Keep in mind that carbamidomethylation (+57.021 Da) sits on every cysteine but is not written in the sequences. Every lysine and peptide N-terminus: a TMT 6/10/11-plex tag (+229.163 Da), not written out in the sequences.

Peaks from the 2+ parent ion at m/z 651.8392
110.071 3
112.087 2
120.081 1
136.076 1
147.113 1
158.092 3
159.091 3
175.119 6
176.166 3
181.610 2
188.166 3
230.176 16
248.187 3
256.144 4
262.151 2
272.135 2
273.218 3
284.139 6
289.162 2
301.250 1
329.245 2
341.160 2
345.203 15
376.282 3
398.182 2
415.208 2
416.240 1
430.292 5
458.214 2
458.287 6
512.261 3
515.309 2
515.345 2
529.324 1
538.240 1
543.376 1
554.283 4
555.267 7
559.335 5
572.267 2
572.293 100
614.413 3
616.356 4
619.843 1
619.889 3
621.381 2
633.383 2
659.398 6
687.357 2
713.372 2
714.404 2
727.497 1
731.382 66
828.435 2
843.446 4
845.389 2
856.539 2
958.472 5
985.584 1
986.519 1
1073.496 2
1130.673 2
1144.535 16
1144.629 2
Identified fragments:
112.09: immonium R-NH3
158.09: y1-NH3
159.09: immonium W
175.12: y1
256.14: int. PW-CO
272.14: y3-NH3
284.14: int. PW
289.16: y3
341.16: int. PWG
345.20: b1
398.18: int. PWGG
430.29: a2
458.21: y4-NH3
458.29: b2
555.27: y5-NH3
559.34: b3
572.29: y5
616.36: b4
713.37: b5-H2O
731.38: b5
828.44: b6
845.39: y8
958.47: y9
First choice: DLTGDPWGGR [99%]
Mods: only the fixed ones | Molecular formula: C54[13C]4H88N15[15N]O18 | Matched intensity: 69% | Protein: Cytochrome bo(3) ubiquinol oxidase subunit 1 (cyoB, P0ABJ0) | Location: 528-537

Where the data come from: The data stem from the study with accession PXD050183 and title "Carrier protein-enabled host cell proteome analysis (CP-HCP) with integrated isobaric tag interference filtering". Species sampled: Escherichia coli. Cleavage enzyme: trypsin. Data were collected with HCD fragmentation on Orbitrap Fusion.